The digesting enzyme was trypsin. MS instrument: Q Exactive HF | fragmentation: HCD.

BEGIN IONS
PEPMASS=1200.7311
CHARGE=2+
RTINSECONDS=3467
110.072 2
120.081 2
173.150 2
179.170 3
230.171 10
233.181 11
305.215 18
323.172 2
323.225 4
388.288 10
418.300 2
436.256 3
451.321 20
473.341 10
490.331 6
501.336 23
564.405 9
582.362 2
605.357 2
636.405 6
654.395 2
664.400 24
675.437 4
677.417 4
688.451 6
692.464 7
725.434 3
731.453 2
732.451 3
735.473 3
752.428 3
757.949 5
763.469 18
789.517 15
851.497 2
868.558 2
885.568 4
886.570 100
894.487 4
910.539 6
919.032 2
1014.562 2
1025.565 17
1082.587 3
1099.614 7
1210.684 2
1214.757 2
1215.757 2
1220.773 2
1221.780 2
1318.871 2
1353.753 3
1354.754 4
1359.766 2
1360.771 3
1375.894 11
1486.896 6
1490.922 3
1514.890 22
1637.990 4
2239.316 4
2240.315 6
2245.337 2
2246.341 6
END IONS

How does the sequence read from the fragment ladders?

Neutral mass 2399.448 Da (precursor m/z 1200.7311, 2+).

y ladder, starting at 19.018 for water plus a proton, read from the C-terminus:
y1 451.321: +432.303 = K(+304.21)
y2 564.405: +113.084 = L/I
y3 692.464: +128.059 = Q
y4 789.517: +97.053 = P
y5 886.570: +97.053 = P
y6 1318.871: +432.301 = K(+304.21)
y7 1375.894: +57.023 = G
y8 1490.922: +115.028 = D
y9 1637.990: +147.068 = F
From the final y ion to the whole peptide (MH+): 762.46 = a gap, not read here

Reading from the N-terminal end, the b series starts at a proton (1.007):
b2 501.336: +500.329 = a mass that would fit P + V, after taking off the terminal +304.21
b3 664.400: +163.064 = Y
b4 763.469: +99.069 = V
b5 910.539: +147.070 = F
b6 1025.565: +115.026 = D
b7 1082.587: +57.022 = G
b8 1514.890: +432.303 = K(+304.21)

Reading, N- to C-terminus: [gap 500.329]YVFDGK(tmtpro)PPQLK(tmtpro) (unresolved stretches are given as masses). Each L may be isoleucine.

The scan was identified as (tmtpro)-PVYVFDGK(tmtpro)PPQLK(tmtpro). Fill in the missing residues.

- (tmtpro)-PV: calculated 500.328, observed 500.329
Whole peptide: calculated 2399.440 Da, measured 2399.448.

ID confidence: confident
Explained peaks:
- Imm-F, 120.081
- tag ion, 305.215
- int. PPQ, 323.172
- int. PPQL, 436.256
- y(1), 451.321
- a(2), 473.341
- int. GK(tmtpro), 490.331
- b(2), 501.336
- y(2), 564.405
- int. DGK(tmtpro), 605.357
- a(3), 636.405
- b(3), 664.400
- y(3)-17, 675.437
- y(7)^2, 688.451
- y(3), 692.464
- a(4), 735.473
- int. FDGK(tmtpro), 752.428
- b(8)^2, 757.949
- b(4), 763.469
- y(4), 789.517
- y(5), 886.570
- b(5), 910.539
- b(11)^2, 919.032
- b(6), 1025.565
- b(7), 1082.587
- y(6), 1318.871
- y(7), 1375.894
- a(8), 1486.896
- y(8), 1490.922
- b(8), 1514.890
- y(9), 1637.990